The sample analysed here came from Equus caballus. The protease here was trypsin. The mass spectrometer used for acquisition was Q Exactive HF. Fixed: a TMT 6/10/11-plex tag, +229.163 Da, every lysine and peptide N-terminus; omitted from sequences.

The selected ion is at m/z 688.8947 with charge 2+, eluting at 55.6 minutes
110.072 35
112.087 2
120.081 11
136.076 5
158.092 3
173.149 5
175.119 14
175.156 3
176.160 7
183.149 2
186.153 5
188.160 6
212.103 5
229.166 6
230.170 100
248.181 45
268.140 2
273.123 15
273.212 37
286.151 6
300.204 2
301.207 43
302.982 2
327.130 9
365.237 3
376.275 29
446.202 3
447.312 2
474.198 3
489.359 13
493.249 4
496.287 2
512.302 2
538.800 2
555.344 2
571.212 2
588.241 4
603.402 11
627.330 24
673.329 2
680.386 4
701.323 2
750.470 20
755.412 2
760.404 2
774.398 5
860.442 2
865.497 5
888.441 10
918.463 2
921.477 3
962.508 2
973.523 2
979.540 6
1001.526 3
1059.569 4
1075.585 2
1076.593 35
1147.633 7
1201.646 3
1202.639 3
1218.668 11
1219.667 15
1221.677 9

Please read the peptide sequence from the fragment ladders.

From precursor m/z 688.8947 and charge 2+, the neutral mass comes to 1375.775 Da.

y ladder (C-terminus first), start = water + proton (19.018):
y1 376.275: +357.257 = K(+229.16)
y2 489.359: +113.084 = L/I
y3 603.402: +114.043 = N
y4 750.470: +147.068 = F
y5 865.497: +115.027 = D
y6 979.540: +114.043 = N
y7 1076.593: +97.053 = P
The gap from the last y ion to the whole peptide (MH+) is 300.19, which corresponds to A with the terminal +229.16

b-ion series, N-terminus onward, starting at 1.007 (a proton):
b1 301.207: +300.200 = A with the terminal +229.16
b3 512.302: +211.095 = tentatively N + P, order unknown
b4 627.330: +115.028 = D
b5 774.398: +147.068 = F
b6 888.441: +114.043 = N
b7 1001.526: +113.085 = L/I
What is left from the last b ion to MH+ less water: 357.25 = K(+229.16)

APNDFNLK, calculated mass 1375.787 Da, is the peptide that was matched. Telling L from I takes more than these masses.

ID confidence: confident
Peak identities:
120.081: immonium F
212.103: PN internal
230.170: whole tag
273.212: a1
301.207: b1
327.130: PND internal
376.275: y1
474.198: PNDF internal
489.359: y2
512.302: b3
538.800: y7++
588.241: PNDFN internal
603.402: y3
627.330: b4
680.386: prec-NH3++
701.323: PNDFNL internal
750.470: y4
774.398: b5
860.442: a6
865.497: y5
888.441: b6
962.508: y6-NH3
973.523: a7
979.540: y6
1001.526: b7
1059.569: y7-NH3
1076.593: y7